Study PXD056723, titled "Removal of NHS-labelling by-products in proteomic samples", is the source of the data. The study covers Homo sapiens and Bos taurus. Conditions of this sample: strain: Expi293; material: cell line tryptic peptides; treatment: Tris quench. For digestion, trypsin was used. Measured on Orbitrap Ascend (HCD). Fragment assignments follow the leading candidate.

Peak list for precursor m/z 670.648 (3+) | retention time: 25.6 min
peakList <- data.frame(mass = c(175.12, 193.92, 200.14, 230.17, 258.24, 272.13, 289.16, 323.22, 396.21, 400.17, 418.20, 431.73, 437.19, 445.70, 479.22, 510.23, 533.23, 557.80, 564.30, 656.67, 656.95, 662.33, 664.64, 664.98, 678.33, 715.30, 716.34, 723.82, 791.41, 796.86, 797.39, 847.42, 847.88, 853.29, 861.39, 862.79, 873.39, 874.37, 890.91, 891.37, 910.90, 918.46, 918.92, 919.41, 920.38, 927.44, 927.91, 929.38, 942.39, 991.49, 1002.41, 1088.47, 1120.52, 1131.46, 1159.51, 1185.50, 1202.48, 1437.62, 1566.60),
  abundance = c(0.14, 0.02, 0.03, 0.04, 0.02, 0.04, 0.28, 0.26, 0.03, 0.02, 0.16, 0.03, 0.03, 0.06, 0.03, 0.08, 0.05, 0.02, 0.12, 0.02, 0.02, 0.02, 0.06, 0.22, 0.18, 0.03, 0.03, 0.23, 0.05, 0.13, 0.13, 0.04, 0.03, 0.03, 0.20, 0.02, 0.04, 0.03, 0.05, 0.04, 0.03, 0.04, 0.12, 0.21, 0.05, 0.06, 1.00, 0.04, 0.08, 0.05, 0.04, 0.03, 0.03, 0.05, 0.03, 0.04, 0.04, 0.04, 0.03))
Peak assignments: y1 +R at 175.12, y2 +N at 289.16, y3 +E at 418.20, y4 +D at 533.23, y7++ +NSR at 445.70, y8++ +E at 510.23, y12++ at 723.82, b3 +(+304.21)-SGD at 564.30, b4 +N at 678.33, b5 +L at 791.41, b7 +AE at 991.49, b8 +E at 1120.52, b12++ at 796.86, b13++ +E at 861.39, y2-NH3 at 272.13, y7-NH3 at 873.39, y7-NH3++ at 437.19, y8-NH3 at 1002.41, y9-NH3 at 1131.46, y10-NH3 at 1202.48, y12-NH3++ at 715.30, precursor-H2O+++ at 664.64, precursor-NH3+++ at 664.98
Ranked matches:
- (+304.21)-SGDNLAEENSRDENR, 0.99
Modified residues: a TMTpro tag on the N-terminus
Formula: C72[13C]7H129N25[15N]2O34
Intensity explained: 46%
Backbone bonds with an ion: 9 of 14
Protein: Oxysterol-binding protein-related protein 3 (OSBPL3, Q9H4L5)
Species: Homo sapiens
Stretches of unproven order: S1-D3, A6-E7, N9-R11